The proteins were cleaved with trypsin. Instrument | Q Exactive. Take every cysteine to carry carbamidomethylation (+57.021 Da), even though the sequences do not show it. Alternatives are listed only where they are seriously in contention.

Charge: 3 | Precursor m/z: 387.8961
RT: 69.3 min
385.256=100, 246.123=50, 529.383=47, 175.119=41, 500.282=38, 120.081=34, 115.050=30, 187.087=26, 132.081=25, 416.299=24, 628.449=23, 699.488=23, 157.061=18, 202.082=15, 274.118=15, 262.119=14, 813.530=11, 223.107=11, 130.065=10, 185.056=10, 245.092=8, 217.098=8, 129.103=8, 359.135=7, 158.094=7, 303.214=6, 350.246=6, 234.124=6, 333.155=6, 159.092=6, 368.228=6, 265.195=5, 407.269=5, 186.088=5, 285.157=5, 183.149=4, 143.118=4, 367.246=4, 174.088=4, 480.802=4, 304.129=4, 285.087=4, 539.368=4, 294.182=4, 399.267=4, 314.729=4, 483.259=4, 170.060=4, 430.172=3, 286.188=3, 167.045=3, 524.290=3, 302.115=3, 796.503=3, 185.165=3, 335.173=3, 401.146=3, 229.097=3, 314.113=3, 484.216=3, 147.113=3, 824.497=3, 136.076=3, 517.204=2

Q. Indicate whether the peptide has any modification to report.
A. Modifications to report: none.

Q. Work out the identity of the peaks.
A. 120.081 is imm F; 158.094 is y1-NH3; 174.088 is a2; 175.119 is y1; 185.056 is b2-NH3; 202.082 is b2; 265.195 is y4++; 285.157 is internal NAV; 286.188 is y2-NH3; 303.214 is y2; 314.729 is y5++; 333.155 is internal FNA; 350.246 is y6++; 399.267 is y3-NH3; 407.269 is y7++; 416.299 is y3; 480.802 is y8++; 517.204 is b5-NH3; 529.383 is y4; 628.449 is y5; 699.488 is y6; 796.503 is y7-NH3; 813.530 is y7

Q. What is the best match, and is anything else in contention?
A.
1. SNFNAVILKR	99%

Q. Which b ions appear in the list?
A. b2.

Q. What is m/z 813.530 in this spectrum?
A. Assignment for m/z 813.530: y7, i.e. the last 7 residues (NAVILKR), charge 1+.

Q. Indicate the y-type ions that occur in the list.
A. y1, y2, y3, y4, y5, y6, y7 and y8.

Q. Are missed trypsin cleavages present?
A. 1 found, after K9.